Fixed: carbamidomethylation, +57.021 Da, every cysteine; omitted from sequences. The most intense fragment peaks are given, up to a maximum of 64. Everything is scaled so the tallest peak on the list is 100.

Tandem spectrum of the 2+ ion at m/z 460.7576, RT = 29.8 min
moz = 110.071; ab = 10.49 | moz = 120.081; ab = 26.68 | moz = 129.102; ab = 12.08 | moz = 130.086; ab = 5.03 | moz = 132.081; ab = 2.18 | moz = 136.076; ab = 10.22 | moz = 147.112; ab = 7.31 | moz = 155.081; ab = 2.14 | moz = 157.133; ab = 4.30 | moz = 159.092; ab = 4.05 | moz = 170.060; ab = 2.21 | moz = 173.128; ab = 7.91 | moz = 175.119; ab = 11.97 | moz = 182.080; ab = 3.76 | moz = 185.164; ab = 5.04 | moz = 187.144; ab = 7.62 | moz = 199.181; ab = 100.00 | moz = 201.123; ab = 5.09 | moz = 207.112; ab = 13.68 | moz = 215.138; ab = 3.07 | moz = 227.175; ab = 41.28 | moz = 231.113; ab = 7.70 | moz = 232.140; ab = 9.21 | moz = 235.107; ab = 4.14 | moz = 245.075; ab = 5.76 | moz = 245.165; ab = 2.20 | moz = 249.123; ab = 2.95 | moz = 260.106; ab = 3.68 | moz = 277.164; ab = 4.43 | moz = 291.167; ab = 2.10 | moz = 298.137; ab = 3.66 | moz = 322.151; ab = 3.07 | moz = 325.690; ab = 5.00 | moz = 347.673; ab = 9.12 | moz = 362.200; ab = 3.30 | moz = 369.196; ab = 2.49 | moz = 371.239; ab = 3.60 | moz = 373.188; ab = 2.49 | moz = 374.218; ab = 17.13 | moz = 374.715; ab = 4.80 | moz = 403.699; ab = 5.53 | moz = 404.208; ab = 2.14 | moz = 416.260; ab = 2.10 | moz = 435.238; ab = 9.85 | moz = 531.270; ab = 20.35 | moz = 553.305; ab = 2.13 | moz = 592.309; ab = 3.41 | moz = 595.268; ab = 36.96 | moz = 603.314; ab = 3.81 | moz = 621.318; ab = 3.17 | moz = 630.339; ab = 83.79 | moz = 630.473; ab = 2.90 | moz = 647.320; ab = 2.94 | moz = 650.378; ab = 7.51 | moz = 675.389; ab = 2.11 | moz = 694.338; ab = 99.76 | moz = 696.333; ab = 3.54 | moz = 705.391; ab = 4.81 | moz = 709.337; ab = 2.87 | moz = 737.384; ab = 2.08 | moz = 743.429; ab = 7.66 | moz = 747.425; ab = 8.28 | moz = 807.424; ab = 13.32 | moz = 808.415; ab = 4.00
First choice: LIVCLM[+15.9949]R
Confidence in the match: 99%
Elemental formula: C39H73N11O10S2 | Mass error: +2.5 ppm | Share of listed intensity explained: 62% | Backbone bonds with an ion: 6 of 6
Peak annotations: 175.119 (y1); 199.181 (a2); 227.175 (b2); 260.106 (internal-VC); 298.137 (y4 2+); 322.151 (y2); 347.673 (y5 2+); 371.239 (y3-CH4SO); 373.188 (internal-IVC); 435.238 (y3); 531.270 (y4-CH4SO); 595.268 (y4); 630.339 (y5-CH4SO); 694.338 (y5); 807.424 (y6)

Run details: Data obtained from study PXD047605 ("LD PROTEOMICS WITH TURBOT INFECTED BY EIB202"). The specimen is from Scophthalmus maximus. The sample: material: liver lipid droplets; time: 48 hours post-injection; treatment: PBS injection (control). Protease for the digest: trypsin. Fragmentation: HCD; instrument: Q Exactive HF.